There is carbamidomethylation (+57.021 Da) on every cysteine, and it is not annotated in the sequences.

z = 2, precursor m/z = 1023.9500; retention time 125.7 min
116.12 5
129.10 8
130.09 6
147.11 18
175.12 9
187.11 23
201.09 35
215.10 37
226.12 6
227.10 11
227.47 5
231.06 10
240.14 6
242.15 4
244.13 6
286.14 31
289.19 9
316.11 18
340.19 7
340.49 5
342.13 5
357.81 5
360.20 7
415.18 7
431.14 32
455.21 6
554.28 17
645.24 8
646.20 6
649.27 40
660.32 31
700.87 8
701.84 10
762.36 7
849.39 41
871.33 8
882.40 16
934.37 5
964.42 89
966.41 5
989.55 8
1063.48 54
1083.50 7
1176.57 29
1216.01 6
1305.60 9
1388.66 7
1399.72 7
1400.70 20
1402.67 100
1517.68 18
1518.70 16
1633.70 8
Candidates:
* DVAEDDPELVDSICENAR: 0.99
Modified residues: only the fixed ones
Formula: C82H131N23O36S
Theoretical neutral mass: 2045.8848 Da
Precursor error: +0.3 ppm
Protein: DNA replication licensing factor MCM7 (MCM7, P33993)
Measured neutral mass: 2045.885 Da
Ion assignments: 175.12 y1 | 187.11 a2 | 201.09 AE internal | 215.10 b2 | 227.10 PE internal | 231.06 DD internal | 286.14 b3 | 316.11 AED internal | 340.19 PEL internal | 342.13 DPE internal | 360.20 y3 | 415.18 b4 | 431.14 AEDD internal | 455.21 DPEL internal | 554.28 PELVD internal | 645.24 b6 | 649.27 y5 | 701.84 y12^2 | 762.36 y6 | 849.39 y7 | 871.33 b8 | 964.42 y8 | 966.41 b9-18 | 1063.48 y9 | 1083.50 b10 | 1176.57 y10 | 1305.60 y11 | 1402.67 y12 | 1517.68 y13

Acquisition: Origin (species): Homo sapiens. Experimental condition: material: cell line. For these spectra the fragmentation method was HCD.